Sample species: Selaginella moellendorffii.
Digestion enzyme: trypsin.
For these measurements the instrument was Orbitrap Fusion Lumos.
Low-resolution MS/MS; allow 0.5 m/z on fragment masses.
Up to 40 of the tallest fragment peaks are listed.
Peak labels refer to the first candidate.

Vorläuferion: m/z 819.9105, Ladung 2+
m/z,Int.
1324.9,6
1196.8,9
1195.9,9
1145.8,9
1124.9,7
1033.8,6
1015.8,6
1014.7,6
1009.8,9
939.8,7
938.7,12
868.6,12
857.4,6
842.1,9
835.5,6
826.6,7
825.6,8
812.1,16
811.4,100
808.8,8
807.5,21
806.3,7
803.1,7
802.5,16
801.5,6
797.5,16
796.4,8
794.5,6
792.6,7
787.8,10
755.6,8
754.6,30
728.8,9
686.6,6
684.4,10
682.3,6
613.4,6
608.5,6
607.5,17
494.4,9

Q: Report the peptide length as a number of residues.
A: Peptide length = 15 residues.

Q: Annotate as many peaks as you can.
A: 494.4 is y4, 607.5 is y5 +L, 754.6 is y6 +F, 825.6 is y7 +A, 938.7 is y8 +I, 1009.8 is y9 +A, 1124.9 is y10 +D, 1195.9 is y11 +A, 1324.9 is y12 +E, 1145.8 is b11, 613.4 is b6-NH3, 684.4 is b7-NH3, 797.5 is b8-NH3, 868.6 is b9-NH3, 1014.7 is b10-H2O, 1015.8 is b10-NH3, 811.4 is p-H2O^2, 608.5 is y5 isotope, 755.6 is y6 isotope, 939.8 is y8 isotope

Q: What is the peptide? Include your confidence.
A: QSVEADAIAFLFDGR (prob. 99%)

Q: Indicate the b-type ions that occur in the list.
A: b11.

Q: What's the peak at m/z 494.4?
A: The signal at m/z 494.4 is annotated y4: the last 4 residues (FDGR), charge 1+.

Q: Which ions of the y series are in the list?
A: y4, y5, y6, y7, y8, y9, y10, y11 and y12.

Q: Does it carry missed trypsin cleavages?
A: The peptide contains none.